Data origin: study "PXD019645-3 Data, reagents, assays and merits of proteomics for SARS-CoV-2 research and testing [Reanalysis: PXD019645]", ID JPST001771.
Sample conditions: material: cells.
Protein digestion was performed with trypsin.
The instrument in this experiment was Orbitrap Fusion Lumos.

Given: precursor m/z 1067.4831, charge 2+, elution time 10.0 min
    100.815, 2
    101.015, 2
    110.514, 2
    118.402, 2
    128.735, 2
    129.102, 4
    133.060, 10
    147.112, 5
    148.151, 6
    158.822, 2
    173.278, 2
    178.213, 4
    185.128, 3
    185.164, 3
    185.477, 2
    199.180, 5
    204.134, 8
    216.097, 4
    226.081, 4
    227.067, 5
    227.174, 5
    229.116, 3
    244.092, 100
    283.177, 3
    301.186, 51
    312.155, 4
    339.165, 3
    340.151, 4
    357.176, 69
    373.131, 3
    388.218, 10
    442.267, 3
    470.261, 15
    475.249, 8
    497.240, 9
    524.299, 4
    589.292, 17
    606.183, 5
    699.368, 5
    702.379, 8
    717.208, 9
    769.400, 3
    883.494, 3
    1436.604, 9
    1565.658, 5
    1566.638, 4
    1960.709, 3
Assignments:
y1 +K 147.112
y2 +G 204.134
y3 +P 301.186
y4 +S 388.218
y5 +S 475.249
y6 +N 589.292
y7 +L 702.379
y13 1436.604
b2 +DQ 244.092
b3 +L 357.176
b4 +L 470.261
y1-18 129.102
y3-18 283.177
b2-18 226.081
b2-17 227.067
b3-18 339.165
b3-17 340.151
a2 216.097
a4 442.267
internal-LL-28 199.180
internal-LL 227.174
internal-VE 229.116
Best match: DQLLVESC[Carbamidomethyl]DNEELNSSPGK, 99%
Intensity explained: 78%; Backbone bonds with an ion: 11 of 18; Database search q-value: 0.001; Precursor neutral mass: 2132.952 Da; Residues the ladder does not order: D1-Q2, V5-E6, S7-E12